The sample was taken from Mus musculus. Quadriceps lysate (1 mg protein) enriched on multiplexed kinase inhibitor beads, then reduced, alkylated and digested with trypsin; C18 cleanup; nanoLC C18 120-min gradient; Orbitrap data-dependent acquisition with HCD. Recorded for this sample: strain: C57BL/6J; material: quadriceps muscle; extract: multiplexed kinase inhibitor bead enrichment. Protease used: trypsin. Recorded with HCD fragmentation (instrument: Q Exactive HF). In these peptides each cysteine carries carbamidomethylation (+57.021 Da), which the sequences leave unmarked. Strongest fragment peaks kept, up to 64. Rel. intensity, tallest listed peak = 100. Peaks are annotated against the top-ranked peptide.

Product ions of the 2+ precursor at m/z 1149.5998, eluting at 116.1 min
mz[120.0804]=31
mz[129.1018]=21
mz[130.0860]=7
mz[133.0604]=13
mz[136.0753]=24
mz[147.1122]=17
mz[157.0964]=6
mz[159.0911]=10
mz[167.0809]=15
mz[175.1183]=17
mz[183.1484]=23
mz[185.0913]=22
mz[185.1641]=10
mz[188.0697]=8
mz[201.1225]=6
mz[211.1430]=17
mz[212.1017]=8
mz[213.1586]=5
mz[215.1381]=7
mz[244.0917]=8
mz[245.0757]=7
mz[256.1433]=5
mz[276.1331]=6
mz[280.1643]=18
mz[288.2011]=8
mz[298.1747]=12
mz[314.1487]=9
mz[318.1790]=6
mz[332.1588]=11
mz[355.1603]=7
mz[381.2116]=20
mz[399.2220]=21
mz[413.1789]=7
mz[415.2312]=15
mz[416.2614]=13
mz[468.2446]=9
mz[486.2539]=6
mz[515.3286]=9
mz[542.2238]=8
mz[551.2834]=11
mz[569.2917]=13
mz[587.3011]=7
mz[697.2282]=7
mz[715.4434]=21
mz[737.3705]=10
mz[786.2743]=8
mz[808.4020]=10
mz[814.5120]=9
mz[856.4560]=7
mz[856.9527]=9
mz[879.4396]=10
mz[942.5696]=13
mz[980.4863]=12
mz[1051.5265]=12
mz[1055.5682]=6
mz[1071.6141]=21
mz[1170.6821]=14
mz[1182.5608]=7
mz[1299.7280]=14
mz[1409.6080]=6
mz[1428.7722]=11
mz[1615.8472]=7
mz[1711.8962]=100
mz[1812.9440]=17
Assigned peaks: W immonium at 159.09, y1 at 175.12, internal PSL-H2O at 280.16, y2 at 288.20, internal PSL at 298.17, b4-H2O at 355.16, internal PSLT at 399.22, internal PWE at 413.18, y3 at 416.26, b5-H2O at 468.24, b5 at 486.25, y4 at 515.33, internal PWEE at 542.22, b6-H2O at 569.29, b6 at 587.30, y6 at 715.44, y7 at 814.51, y14²⁺ at 856.46, y14²⁺ M+1 at 856.95, y8 at 942.57, y18²⁺ at 1055.57, y9 at 1071.61, y10 at 1170.68, y11 at 1299.73, y12 at 1428.77, y14 at 1711.90, y15 at 1812.94
Top candidate: TSPSLTPWEEVEQVSLVQIR
Reliability: very strong, 99%
Modified residues: none
Formula: C102H164N26O34
Share of listed intensity explained: 49%
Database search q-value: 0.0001
Protein: Obscurin (Obscn, A2AAJ9)
Protein's organism: Mus musculus
Measured neutral mass: 2297.185 Da
Residues the ladder does not order: T1-S2, P3-L5, P7-W8, S15-L16